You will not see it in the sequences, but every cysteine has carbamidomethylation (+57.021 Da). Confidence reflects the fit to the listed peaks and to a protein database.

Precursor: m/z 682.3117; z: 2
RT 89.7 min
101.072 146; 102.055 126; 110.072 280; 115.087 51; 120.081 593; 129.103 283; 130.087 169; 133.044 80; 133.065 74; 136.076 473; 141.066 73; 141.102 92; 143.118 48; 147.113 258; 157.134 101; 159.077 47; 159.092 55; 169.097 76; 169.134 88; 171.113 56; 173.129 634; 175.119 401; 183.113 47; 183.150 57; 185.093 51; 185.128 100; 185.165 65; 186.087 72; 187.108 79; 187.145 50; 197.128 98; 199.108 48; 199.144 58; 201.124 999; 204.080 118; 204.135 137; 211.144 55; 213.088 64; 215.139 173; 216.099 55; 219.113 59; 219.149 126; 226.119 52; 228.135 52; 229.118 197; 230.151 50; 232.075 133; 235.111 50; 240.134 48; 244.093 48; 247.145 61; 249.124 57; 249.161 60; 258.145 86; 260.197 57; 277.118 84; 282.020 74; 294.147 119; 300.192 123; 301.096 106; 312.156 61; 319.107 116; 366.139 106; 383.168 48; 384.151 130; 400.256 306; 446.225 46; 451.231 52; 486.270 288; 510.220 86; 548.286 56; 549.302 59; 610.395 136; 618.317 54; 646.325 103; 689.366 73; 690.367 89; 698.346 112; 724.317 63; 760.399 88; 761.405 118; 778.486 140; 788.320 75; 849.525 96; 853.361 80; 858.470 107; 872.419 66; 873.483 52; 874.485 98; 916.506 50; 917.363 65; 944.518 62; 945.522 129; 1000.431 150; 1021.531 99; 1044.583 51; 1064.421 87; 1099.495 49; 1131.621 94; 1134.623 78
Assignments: 147.113 = y1 +K; 294.147 = y2 +M(ox); 510.220 = y4 +SE; 788.320 = y6 +YD; 917.363 = y7 +E; 1064.421 = y8 +F; 201.124 = b2 +SL; 300.192 = b3 +V; 129.103 = y1-H2O; 130.087 = y1-NH3; 230.151 = y2-CH4SO; 277.118 = y2-NH3; 446.225 = y4-CH4SO; 724.317 = y6-CH4SO; 853.361 = y7-CH4SO; 1000.431 = y8-CH4SO; 1099.495 = y9-CH4SO; 183.113 = b2-H2O; 173.129 = a2; 102.055 = imm(E); 120.081 = imm(F); 136.076 = imm(Y)
Match: SLVFEYDSEM(ox)K
ID confidence: very high
Modified residues: oxidation on M10; Elemental formula: C60H90N12O22S; Calculated monoisotopic mass: 1362.6013 Da; Error: +5.5 ppm; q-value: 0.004; From protein: Uncharacterized protein (CELE_W01F3.2, O62390); Location: 282-292; Peptide ends: one end was not made by the enzyme; Stretches of unproven order: S1-L2, Y6-D7, S8-E9

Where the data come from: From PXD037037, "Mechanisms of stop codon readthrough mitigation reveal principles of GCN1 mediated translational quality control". Species listed for the study: Caenorhabditis elegans and Homo sapiens. The protein sample was treated with trypsin for digestion. MS/MS on Q Exactive HF, fragmentation by HCD.